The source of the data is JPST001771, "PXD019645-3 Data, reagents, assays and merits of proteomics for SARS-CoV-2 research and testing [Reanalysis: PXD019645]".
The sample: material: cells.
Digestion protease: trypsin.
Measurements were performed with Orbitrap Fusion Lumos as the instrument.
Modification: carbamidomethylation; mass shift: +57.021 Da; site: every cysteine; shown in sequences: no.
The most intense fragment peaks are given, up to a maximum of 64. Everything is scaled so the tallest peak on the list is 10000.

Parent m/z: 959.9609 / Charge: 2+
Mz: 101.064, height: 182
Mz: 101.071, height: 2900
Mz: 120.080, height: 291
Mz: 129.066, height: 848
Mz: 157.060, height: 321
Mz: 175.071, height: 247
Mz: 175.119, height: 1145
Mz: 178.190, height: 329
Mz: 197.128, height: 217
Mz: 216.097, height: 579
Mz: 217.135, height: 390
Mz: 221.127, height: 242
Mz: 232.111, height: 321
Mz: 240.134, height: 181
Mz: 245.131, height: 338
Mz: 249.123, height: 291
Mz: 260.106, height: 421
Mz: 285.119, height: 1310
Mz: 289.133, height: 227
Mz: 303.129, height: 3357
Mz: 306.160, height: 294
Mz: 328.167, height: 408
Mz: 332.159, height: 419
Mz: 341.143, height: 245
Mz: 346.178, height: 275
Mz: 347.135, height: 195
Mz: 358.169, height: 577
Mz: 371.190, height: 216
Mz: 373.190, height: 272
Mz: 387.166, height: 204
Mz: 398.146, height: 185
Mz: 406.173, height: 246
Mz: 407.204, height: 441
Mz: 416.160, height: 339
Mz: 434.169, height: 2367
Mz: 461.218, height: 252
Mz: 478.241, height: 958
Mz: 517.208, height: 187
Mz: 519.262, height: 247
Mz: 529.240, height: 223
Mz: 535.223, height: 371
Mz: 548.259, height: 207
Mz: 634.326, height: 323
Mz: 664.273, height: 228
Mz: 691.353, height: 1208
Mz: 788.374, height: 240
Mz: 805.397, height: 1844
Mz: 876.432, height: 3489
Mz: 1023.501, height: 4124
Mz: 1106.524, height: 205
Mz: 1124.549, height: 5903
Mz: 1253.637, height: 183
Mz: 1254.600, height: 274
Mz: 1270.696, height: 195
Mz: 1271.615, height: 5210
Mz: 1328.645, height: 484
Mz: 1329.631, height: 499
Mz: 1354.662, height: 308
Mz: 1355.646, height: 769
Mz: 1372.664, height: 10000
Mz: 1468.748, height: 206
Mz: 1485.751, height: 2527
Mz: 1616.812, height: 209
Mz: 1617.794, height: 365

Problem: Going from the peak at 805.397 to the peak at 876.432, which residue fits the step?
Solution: The observed gap, 71.035, agrees with the residue mass of alanine (A), 71.037.

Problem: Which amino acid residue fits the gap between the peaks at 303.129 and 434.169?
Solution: The match is methionine (M): gap 131.040, residue mass 131.040.

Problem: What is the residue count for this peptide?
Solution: Residues: 18.

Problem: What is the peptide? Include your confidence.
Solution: SSQMITFTFANGGVATMR, secure, 99%

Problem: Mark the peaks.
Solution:
175.119 → y1
306.160 → y2
407.204 → y3
478.241 → y4
634.326 → y6
691.353 → y7
805.397 → y8
876.432 → y9
1023.501 → y10
1124.549 → y11
1271.615 → y12
1372.664 → y13
1485.751 → y14
175.071 → b2
303.129 → b3
434.169 → b4
289.133 → y2-17
461.218 → y4-17
788.374 → y8-17
1254.600 → y12-17
1354.662 → y13-18
1355.646 → y13-17
157.060 → b2-18
285.119 → b3-18
416.160 → b4-18
529.240 → b5-18
406.173 → a4
216.097 → int SQ
217.135 → int MI-28
221.127 → int TF-28
232.111 → int QM-28
245.131 → int MI
249.123 → int TF
260.106 → int QM
328.167 → int MIT-18
346.178 → int MIT
347.135 → int SQM
373.190 → int QMI
101.071 → imm. Q
120.080 → imm. F

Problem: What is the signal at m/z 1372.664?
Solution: It is y13 at m/z 1372.664: the last 13 residues (TFTFANGGVATMR), charge 1+.

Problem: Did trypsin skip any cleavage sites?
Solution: No.

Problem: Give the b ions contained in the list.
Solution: b2, b3 and b4.

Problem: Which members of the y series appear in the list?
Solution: y1, y2, y3, y4, y6, y7, y8, y9, y10, y11, y12, y13 and y14.